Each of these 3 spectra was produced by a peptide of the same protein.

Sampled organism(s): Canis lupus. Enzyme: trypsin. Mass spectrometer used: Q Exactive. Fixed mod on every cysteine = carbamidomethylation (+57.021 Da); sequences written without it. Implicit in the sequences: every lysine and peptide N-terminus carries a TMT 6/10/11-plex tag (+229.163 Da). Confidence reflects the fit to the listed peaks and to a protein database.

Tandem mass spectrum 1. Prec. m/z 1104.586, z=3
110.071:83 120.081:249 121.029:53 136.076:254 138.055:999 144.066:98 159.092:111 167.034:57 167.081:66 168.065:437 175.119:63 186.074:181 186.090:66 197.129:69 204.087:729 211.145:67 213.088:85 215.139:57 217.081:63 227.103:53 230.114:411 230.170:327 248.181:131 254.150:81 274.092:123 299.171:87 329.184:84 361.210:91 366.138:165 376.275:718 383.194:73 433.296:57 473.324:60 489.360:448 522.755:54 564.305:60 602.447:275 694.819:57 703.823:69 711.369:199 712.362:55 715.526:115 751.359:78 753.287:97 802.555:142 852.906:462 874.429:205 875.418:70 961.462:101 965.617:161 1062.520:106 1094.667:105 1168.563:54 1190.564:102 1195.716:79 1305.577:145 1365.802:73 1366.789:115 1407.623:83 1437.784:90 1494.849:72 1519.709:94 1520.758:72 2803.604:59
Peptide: YGGGFYSTQDTINAIEGLTEYSLLIK
P(correct): 99%
Runners-up: none in contention
Peaks accounted for:
110.071 83 n/a
120.081 249 Imm-F
121.029 53 n/a
136.076 254 Imm-Y
138.055 999 n/a
144.066 98 n/a
159.092 111 n/a
167.034 57 n/a
167.081 66 n/a
168.065 437 n/a
175.119 63 n/a
186.074 181 n/a
186.090 66 n/a
197.129 69 n/a
204.087 729 n/a
211.145 67 n/a
213.088 85 n/a
215.139 57 n/a
217.081 63 n/a
227.103 53 n/a
230.114 411 n/a
230.170 327 whole tag
248.181 131 n/a
254.150 81 n/a
274.092 123 n/a
299.171 87 int. INA
329.184 84 int. TIN
361.210 91 n/a
366.138 165 n/a
376.275 718 y1
383.194 73 n/a
433.296 57 n/a
473.324 60 n/a
489.360 448 y2
522.755 54 n/a
564.305 60 b4
602.447 275 y3
694.819 57 n/a
703.823 69 n/a
711.369 199 b5
712.362 55 n/a
715.526 115 y4
751.359 78 n/a
753.287 97 n/a
802.555 142 y5
852.906 462 n/a
874.429 205 b6
875.418 70 n/a
961.462 101 b7
965.617 161 y6
1062.520 106 b8
1094.667 105 y7
1168.563 54 n/a
1190.564 102 b9
1195.716 79 y8
1305.577 145 b10
1365.802 73 y10
1366.789 115 n/a
1407.623 83 n/a
1437.784 90 n/a
1494.849 72 y11
1519.709 94 b12
1520.758 72 n/a
2803.604 59 n/a

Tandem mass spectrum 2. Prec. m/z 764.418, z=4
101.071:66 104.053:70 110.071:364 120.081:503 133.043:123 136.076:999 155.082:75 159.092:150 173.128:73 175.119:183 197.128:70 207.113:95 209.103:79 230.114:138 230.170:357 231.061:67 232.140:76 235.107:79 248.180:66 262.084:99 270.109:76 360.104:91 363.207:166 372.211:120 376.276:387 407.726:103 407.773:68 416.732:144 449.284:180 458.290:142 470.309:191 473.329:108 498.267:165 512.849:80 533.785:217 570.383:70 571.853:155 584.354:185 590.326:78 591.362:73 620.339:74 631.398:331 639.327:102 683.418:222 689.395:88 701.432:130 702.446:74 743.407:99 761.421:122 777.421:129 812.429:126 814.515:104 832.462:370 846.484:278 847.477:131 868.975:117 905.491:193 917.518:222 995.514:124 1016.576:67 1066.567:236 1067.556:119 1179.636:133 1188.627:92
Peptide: TVETTAYALLTCLSLGDVAYVNPVVR
P(correct): 99%
Runners-up: none in contention
Peaks accounted for:
101.071 66 n/a
104.053 70 n/a
110.071 364 n/a
120.081 503 n/a
133.043 123 Imm-C(cam)
136.076 999 Imm-Y
155.082 75 n/a
159.092 150 n/a
173.128 73 n/a
175.119 183 y1
197.128 70 n/a
207.113 95 n/a
209.103 79 n/a
230.114 138 n/a
230.170 357 whole tag
231.061 67 n/a
232.140 76 n/a
235.107 79 n/a
248.180 66 n/a
262.084 99 n/a
270.109 76 n/a
360.104 91 n/a
363.207 166 n/a
372.211 120 n/a
376.276 387 n/a
407.726 103 n/a
407.773 68 n/a
416.732 144 n/a
449.284 180 n/a
458.290 142 n/a
470.309 191 y4
473.329 108 n/a
498.267 165 n/a
512.849 80 n/a
533.785 217 n/a
570.383 70 n/a
571.853 155 n/a
584.354 185 y5
590.326 78 n/a
591.362 73 n/a
620.339 74 n/a
631.398 331 n/a
639.327 102 n/a
683.418 222 y6
689.395 88 n/a
701.432 130 n/a
702.446 74 n/a
743.407 99 b5-H2O
761.421 122 b5
777.421 129 n/a
812.429 126 n/a
814.515 104 n/a
832.462 370 b6
846.484 278 y7
847.477 131 n/a
868.975 117 n/a
905.491 193 n/a
917.518 222 y8
995.514 124 b7
1016.576 67 y9
1066.567 236 b8
1067.556 119 n/a
1179.636 133 b9
1188.627 92 y11

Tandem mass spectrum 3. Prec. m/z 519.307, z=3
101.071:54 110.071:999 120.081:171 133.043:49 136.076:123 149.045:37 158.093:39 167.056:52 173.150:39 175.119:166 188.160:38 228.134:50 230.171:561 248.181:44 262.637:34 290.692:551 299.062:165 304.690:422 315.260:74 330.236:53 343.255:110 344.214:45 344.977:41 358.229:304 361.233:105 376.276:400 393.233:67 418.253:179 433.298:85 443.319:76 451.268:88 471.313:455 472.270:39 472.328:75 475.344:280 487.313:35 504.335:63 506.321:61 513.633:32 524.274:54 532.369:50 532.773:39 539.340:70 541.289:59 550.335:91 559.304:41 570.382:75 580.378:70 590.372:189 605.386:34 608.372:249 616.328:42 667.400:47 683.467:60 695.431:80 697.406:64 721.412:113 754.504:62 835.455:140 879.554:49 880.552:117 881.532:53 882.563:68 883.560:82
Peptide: QLHLNMDVK
P(correct): 99%
Runners-up: none in contention
Peaks accounted for:
101.071 54 Imm-Q
110.071 999 Imm-H
120.081 171 n/a
133.043 49 n/a
136.076 123 n/a
149.045 37 n/a
158.093 39 n/a
167.056 52 n/a
173.150 39 n/a
175.119 166 n/a
188.160 38 n/a
228.134 50 int. LN
230.171 561 whole tag
248.181 44 n/a
262.637 34 n/a
290.692 551 n/a
299.062 165 n/a
304.690 422 b3++
315.260 74 n/a
330.236 53 a1
343.255 110 n/a
344.214 45 n/a
344.977 41 n/a
358.229 304 b1
361.233 105 b4++
376.276 400 y1
393.233 67 n/a
418.253 179 b5++
433.298 85 n/a
443.319 76 a2
451.268 88 n/a
471.313 455 b2
472.270 39 n/a
472.328 75 n/a
475.344 280 y2
487.313 35 n/a
504.335 63 n/a
506.321 61 n/a
513.633 32 parent-NH3+++
524.274 54 n/a
532.369 50 n/a
532.773 39 b7-NH3++
539.340 70 n/a
541.289 59 b7++
550.335 91 n/a
559.304 41 n/a
570.382 75 n/a
580.378 70 a3
590.372 189 y3
605.386 34 n/a
608.372 249 b3
616.328 42 n/a
667.400 47 n/a
683.467 60 n/a
695.431 80 n/a
697.406 64 n/a
721.412 113 y4
754.504 62 n/a
835.455 140 y5
879.554 49 n/a
880.552 117 n/a
881.532 53 n/a
882.563 68 n/a
883.560 82 n/a
Likely also present: LVQLAHQYK (3+), giving y2 (539.340), b3 (570.382), y3 (667.400), b4 (683.467), b5 (754.504)

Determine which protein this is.
Complement C5 (C5, A0A8I3NVC1).